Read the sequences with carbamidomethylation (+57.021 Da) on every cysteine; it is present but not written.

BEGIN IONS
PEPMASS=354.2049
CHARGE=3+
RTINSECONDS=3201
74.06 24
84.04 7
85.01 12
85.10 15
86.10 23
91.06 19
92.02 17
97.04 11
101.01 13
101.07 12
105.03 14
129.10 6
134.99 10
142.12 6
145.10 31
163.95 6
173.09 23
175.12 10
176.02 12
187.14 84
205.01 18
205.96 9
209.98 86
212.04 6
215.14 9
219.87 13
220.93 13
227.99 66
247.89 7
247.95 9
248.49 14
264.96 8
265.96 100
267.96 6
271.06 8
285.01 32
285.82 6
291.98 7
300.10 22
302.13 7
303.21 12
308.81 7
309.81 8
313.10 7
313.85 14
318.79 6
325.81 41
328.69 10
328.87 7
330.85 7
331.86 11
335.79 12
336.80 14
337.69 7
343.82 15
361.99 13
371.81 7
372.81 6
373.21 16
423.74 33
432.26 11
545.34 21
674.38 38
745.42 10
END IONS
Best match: TLTAELEKR
Certainty: confident
PTMs: none | Molecular formula: C45H81N13O16 | Calculated mass: 1059.5924 Da | Precursor mass error: +0.4 ppm | Cleavages seen: 7 of 8 | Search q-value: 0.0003
Identified fragments: y1 at 175.12; y2 at 303.21; y3 at 432.26; y4 at 545.34; y5 at 674.38; y5²⁺ at 337.69; y6 at 745.42; y6²⁺ at 373.21; y7²⁺ at 423.74; b2 at 215.14; y5-H2O²⁺ at 328.69; a1 at 74.06; a2 at 187.14; internal TAE at 302.13; imm E-H2O at 84.04; imm L/I at 86.10

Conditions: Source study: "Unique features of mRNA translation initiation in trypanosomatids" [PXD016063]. Organisms in this study: Leishmania tarentolae and Trypanosoma cruzi strain CL Brener. The study determines the cryo-EM structure of the 43S pre-initiation complex from Trypanosoma cruzi and compares features with mammals. Mass spectrometry identified the protein composition of purified initiation complexes, including a kinetoplastid-specific DDX60-like helicase. Proteins precipitated with ammonium acetate in methanol, trypsin digested, analysed by nanoLC-MS/MS on a Q Exactive Plus with EASY-nLC 1000. Protease: trypsin.